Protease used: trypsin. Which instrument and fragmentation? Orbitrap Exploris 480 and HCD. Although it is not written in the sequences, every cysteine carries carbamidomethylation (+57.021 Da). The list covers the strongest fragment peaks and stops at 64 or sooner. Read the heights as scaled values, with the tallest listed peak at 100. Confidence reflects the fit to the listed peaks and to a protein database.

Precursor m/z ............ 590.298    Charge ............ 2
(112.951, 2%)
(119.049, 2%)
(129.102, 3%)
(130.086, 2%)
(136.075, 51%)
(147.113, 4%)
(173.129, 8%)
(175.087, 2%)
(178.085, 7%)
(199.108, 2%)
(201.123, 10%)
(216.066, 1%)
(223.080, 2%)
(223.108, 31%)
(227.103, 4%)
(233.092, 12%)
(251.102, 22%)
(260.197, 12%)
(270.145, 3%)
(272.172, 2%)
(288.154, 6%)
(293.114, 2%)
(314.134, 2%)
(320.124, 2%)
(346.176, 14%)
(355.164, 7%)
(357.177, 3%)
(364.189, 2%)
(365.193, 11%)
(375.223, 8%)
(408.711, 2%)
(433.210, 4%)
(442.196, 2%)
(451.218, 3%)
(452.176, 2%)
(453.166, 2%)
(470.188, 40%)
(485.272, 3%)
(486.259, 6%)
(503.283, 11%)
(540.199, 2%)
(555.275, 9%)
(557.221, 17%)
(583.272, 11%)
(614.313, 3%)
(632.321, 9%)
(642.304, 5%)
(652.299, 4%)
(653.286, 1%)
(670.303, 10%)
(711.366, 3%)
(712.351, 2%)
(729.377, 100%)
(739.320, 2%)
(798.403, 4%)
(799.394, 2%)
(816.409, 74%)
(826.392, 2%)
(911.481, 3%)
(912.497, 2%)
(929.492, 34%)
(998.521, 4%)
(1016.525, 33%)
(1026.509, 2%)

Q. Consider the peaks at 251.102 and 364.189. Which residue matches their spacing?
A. That is a gap of 113.087, so it matches leucine or isoleucine (L/I) (residue mass 113.084).

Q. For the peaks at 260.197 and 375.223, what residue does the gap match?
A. That is a gap of 115.026, so it matches aspartate (D) (residue mass 115.027).

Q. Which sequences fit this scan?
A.
1. YSLSPEQDIK (prob. 99%)

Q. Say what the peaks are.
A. 147.11 -> y1; 260.20 -> y2; 375.22 -> y3; 503.28 -> y4; 632.32 -> y5; 729.38 -> y6; 365.19 -> y6(2+); 816.41 -> y7; 408.71 -> y7(2+); 929.49 -> y8; 1016.53 -> y9; 251.10 -> b2; 364.19 -> b3; 451.22 -> b4; 129.10 -> y1-H2O; 130.09 -> y1-NH3; 485.27 -> y4-H2O; 486.26 -> y4-NH3; 614.31 -> y5-H2O; 711.37 -> y6-H2O; 712.35 -> y6-NH3; 798.40 -> y7-H2O; 911.48 -> y8-H2O; 998.52 -> y9-H2O; 233.09 -> b2-H2O; 346.18 -> b3-H2O; 433.21 -> b4-H2O; 223.11 -> a2; 173.13 -> internal SL-CO; 199.11 -> internal PE-CO; 201.12 -> internal SL; 227.10 -> internal PE; 270.15 -> internal SLS-H2O; 288.15 -> internal SLS; 314.13 -> internal SPE; 357.18 -> internal QDI; 442.20 -> internal SPEQ; 470.19 -> internal PEQD; 583.27 -> internal PEQDI; 136.08 -> Imm-Y

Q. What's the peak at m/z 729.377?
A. m/z 729.377: y6, the last 6 residues (PEQDIK), charge 1+.